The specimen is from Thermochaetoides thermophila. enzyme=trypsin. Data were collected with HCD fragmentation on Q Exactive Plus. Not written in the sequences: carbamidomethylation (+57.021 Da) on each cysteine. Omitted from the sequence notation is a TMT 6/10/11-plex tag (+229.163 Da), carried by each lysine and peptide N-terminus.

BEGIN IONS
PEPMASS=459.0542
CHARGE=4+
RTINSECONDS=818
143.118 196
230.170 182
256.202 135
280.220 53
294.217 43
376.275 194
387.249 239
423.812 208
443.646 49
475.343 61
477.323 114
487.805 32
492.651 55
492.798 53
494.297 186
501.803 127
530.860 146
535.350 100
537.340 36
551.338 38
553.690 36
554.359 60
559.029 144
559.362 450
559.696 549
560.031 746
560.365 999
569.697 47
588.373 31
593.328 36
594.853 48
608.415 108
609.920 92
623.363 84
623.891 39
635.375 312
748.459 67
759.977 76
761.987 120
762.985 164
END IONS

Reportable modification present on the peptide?
No modification to report.

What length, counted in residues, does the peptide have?
8 amino acid residues.

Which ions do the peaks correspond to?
{"376.275": "y1", "423.812": "y3 2+", "530.860": "y5 2+", "588.373": "y6 2+", "623.891": "y7 2+", "294.217": "b1 2+", "387.249": "b3 2+", "494.297": "b5 2+", "230.170": "cleaved tag"}

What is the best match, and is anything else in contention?
KADVDLKK
Confidence: 99%

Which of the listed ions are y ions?
y1, y3, y5, y6 and y7.